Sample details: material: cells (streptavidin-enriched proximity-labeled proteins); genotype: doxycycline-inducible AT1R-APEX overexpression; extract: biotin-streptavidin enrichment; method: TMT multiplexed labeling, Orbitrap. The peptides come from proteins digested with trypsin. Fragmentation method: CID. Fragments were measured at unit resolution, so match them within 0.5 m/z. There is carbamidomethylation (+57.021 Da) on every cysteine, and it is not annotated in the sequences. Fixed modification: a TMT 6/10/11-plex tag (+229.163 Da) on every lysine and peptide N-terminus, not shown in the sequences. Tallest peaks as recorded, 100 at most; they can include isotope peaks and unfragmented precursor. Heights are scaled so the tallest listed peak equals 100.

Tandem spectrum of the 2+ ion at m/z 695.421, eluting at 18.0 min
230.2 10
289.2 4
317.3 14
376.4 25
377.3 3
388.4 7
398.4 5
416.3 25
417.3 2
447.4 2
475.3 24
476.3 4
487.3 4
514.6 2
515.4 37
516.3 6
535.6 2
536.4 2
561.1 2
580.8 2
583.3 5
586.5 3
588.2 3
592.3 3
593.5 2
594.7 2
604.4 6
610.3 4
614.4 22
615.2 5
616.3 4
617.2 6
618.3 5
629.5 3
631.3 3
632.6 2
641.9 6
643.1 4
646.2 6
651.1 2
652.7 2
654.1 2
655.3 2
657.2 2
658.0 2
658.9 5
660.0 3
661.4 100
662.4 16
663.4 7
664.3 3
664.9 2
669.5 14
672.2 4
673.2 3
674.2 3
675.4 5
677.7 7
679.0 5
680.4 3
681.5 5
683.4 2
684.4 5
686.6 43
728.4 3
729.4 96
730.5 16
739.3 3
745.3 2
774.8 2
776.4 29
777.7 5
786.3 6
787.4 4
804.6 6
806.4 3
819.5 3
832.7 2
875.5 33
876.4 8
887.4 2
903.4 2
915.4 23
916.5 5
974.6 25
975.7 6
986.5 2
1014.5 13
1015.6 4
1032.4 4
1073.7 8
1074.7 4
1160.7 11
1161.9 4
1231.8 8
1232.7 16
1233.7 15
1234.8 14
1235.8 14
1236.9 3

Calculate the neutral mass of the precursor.
Mass (neutral) 1388.827 Da, computed as (m/z − 1.00728) × 2.

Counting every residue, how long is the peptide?
Its length is 9 residues.

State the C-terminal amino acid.
Lysine (K)

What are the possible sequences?
SVVVDGEVK, probability 0.99

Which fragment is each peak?
376.4 y1, 475.3 y2, 604.4 y3, 661.4 y4, 776.4 y5, 875.5 y6, 974.6 y7, 1073.7 y8, 317.3 b1, 416.3 b2, 515.4 b3, 614.4 b4, 729.4 b5, 915.4 b7, 1014.5 b8, 289.2 a1, 388.4 a2, 487.3 a3, 686.6 prec-18^2, 377.3 y1 iso1, 417.3 b2 iso1, 476.3 y2 iso1, 516.3 b3 iso1, 615.2 b4 iso1, 662.4 y4 iso1, 730.5 b5 iso1, 876.4 y6 iso1, 916.5 b7 iso1, 975.7 y7 iso1, 1015.6 b8 iso1, 1074.7 y8 iso1

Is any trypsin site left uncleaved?
It has none.

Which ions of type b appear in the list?
b1, b2, b3, b4, b5, b7 and b8.

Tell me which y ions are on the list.
y1, y2, y3, y4, y5, y6, y7 and y8.

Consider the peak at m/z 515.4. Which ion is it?
At m/z 515.4 the ion is b3, which denotes the first 3 residues (SVV), charge 1+.